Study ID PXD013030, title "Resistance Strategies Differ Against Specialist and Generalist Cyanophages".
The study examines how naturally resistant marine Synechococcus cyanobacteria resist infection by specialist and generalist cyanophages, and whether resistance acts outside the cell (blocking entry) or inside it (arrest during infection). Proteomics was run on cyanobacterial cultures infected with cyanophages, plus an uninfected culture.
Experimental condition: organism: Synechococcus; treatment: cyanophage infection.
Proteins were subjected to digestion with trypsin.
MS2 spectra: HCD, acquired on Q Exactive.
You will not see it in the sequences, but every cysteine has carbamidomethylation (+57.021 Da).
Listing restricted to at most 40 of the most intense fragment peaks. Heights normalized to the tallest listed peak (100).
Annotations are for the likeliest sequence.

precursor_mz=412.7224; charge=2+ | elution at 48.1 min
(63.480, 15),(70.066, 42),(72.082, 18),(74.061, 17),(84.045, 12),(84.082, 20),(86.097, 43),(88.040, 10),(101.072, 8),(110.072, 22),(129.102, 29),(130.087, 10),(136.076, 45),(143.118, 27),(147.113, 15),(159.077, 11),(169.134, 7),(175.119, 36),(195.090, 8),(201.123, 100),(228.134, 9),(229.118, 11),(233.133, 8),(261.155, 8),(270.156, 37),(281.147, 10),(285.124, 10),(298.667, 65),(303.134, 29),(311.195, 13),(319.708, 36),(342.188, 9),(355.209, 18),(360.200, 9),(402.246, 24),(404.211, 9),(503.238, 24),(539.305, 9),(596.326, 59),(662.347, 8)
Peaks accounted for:
175.119: y1
402.246: y3
539.305: y4
270.156: y4(2+)
596.326: y5
298.667: y5(2+)
355.209: y6(2+)
229.118: b2
88.040: a1
201.123: a2
404.211: p-NH3(2+)
228.134: internal-QV
72.082: immonium V
84.045: immonium Q-NH3
86.097: immonium L/I
101.072: immonium Q
110.072: immonium H
Best match: DIGHQVR, probability 0.98
Formula: C34H57N13O11 | Monoisotopic mass: 823.4300 Da | Precursor error: +0.2 ppm | Backbone bonds with an ion: 5 of 6 | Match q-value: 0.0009 | Stretches of unproven order: Q5-V6